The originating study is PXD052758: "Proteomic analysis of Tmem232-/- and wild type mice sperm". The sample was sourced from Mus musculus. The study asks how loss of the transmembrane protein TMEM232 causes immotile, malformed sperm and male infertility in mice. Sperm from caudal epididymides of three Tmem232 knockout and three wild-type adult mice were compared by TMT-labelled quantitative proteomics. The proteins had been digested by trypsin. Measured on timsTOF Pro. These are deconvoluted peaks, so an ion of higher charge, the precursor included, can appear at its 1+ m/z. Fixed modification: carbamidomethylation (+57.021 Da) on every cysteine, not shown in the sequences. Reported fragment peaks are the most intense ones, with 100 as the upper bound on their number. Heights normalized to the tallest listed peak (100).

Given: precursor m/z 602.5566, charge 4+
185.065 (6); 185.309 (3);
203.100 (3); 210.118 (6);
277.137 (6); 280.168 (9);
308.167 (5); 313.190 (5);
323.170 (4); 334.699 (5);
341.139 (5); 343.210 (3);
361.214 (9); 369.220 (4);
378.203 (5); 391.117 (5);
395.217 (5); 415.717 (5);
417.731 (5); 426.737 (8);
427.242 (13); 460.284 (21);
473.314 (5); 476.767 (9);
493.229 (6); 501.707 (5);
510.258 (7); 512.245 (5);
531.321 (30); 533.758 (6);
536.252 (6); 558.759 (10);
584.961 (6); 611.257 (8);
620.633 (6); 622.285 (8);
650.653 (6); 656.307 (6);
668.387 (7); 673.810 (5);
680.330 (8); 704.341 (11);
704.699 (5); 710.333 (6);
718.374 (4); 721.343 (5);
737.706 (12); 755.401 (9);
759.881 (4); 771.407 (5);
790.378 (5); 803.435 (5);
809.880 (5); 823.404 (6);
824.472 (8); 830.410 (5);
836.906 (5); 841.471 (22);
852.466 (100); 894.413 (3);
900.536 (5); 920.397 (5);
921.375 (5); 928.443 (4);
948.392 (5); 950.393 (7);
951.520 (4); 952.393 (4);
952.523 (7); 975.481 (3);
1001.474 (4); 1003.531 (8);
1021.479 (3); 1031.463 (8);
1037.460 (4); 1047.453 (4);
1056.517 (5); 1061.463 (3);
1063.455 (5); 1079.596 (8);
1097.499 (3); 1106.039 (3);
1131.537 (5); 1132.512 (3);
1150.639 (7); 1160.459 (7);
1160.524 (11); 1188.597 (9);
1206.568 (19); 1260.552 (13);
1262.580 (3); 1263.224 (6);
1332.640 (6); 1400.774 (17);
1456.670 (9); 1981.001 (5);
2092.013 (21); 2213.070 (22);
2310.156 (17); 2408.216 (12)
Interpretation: PVTEYKECHLAQVPSHAVVSR (prob. 99%)
Calculated monoisotopic mass: 2406.2114 Da; Mass error: -5.9 ppm; Explained intensity: 41%; Species: Mus musculus; Order not shown by the fragments: T3-E4, Y5-K6, E7-C8, H9-L10, V19-R21
Fragment assignments:
- b3-H2O, 280.168
- y6^2, 334.699
- y3-H2O, 343.210
- y3, 361.214
- y8-H2O^2, 417.731
- y8^2, 426.737
- y4, 460.284
- int(VTEY), 493.229
- y5, 531.321
- b11-NH3^2, 656.307
- y6, 668.387
- b6, 718.374
- y19^3, 737.706
- y7, 755.401
- y15-NH3^2, 836.906
- y8, 852.466
- y9, 951.520
- y10, 1079.596
- y19^2, 1106.039
- y11, 1150.639
- y13, 1400.774
- b12, 1456.670
- y17, 1981.001
- y18-H2O, 2092.013
- y20, 2310.156